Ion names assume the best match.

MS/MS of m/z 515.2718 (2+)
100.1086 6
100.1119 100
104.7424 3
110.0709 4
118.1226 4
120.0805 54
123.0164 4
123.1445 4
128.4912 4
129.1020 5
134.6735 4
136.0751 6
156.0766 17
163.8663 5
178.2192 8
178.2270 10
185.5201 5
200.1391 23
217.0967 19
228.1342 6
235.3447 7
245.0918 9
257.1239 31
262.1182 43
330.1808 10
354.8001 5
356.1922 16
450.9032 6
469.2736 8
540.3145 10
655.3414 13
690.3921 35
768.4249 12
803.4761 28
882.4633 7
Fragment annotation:
110.0709: immonium H
120.0805: immonium F
156.0766: y1
200.1391: int. NL-CO
228.1342: int. NL
245.0918: b2-NH3
257.1239: y2
262.1182: b2
356.1922: y3
469.2736: y4
540.3145: y5
655.3414: y6
768.4249: y7
882.4633: y8
First choice: FNLDALVTH [0.99]
Modified residues: none; Calculated mass: 1028.5291 Da; Mass error: -0.0 ppm; Matched intensity: 48%; Source protein: All-trans-retinol dehydrogenase [NAD(+)] ADH4 (ADH4, P08319); Protein positions: 346-354; Termini: one end was not made by the enzyme

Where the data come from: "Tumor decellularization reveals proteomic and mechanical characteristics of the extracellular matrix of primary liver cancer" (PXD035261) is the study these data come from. The sample was taken from Homo sapiens. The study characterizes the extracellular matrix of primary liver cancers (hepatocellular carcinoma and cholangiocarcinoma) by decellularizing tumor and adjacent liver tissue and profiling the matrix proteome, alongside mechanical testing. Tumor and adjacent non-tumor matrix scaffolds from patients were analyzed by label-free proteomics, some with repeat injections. Proteolysis was carried out with trypsin. Recorded with HCD fragmentation (instrument: Orbitrap Fusion Lumos).